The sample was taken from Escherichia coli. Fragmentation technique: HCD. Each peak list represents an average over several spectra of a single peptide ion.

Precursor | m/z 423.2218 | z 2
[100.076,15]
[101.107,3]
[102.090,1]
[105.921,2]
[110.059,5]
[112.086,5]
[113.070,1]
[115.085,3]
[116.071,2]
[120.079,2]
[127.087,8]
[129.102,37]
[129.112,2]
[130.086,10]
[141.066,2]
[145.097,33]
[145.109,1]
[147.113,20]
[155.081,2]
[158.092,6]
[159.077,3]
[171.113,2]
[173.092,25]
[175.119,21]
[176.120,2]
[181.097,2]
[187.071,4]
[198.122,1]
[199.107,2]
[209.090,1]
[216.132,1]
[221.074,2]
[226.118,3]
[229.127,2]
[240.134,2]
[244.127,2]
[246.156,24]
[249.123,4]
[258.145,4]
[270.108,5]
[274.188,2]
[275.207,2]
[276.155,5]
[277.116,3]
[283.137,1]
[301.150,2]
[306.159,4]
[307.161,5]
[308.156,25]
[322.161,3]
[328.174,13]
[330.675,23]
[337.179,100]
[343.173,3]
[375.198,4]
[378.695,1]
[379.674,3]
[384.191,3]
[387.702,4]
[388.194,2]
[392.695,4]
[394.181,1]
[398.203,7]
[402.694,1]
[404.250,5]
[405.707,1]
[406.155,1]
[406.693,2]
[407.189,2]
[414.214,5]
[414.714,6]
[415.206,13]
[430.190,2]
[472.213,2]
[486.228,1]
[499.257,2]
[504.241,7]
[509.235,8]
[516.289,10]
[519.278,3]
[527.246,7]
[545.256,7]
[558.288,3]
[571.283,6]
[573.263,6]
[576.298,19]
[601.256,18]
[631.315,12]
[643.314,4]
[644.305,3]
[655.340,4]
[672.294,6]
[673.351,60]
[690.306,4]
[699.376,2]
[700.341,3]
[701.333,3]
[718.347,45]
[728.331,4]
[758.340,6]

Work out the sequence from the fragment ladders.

The neutral mass is 844.429 Da for the 2+ precursor at m/z 423.2218.

Take water plus a proton (19.018) as the start and read the y series from the C-terminus:
y1 147.113: +128.095 = K
y2 276.155: +129.042 = E
y3 404.250: +128.095 = K
y4 519.278: +115.028 = D
y5 576.298: +57.020 = G
y6 673.351: +97.053 = P
Gap from the last y ion to MH+: 172.09 = perhaps A + T (order unknown)

What the steps support is [gap 172.09]PGDKEK; they leave the rest open.

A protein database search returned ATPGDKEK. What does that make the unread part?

The gap of 172.09 is AT, calculated 172.085.
Whole peptide: calculated 844.429 Da, measured 844.429.

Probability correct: 0.99
Fragment ions: 101.107 is imm K; 129.102 is y1-H2O; 130.086 is y1-NH3; 145.097 is a2; 147.113 is y1; 155.081 is b2-H2O; 171.113 is internal TP-CO; 173.092 is b2; 181.097 is internal TP-H2O; 199.107 is internal TP; 216.132 is internal DK-CO; 244.127 is internal DK; 258.145 is y2-H2O; 270.108 is internal PGD; 276.155 is y2; 301.150 is internal GDK; 328.174 is y6-H2O^2; 337.179 is y6^2; 378.695 is y7-H2O^2; 387.702 is y7^2; 398.203 is internal PGDK; 404.250 is y3; 414.214 is p-H2O^2; 430.190 is internal GDKE; 519.278 is y4; 527.246 is internal PGDKE; 558.288 is y5-H2O; 576.298 is y5; 655.340 is y6-H2O; 673.351 is y6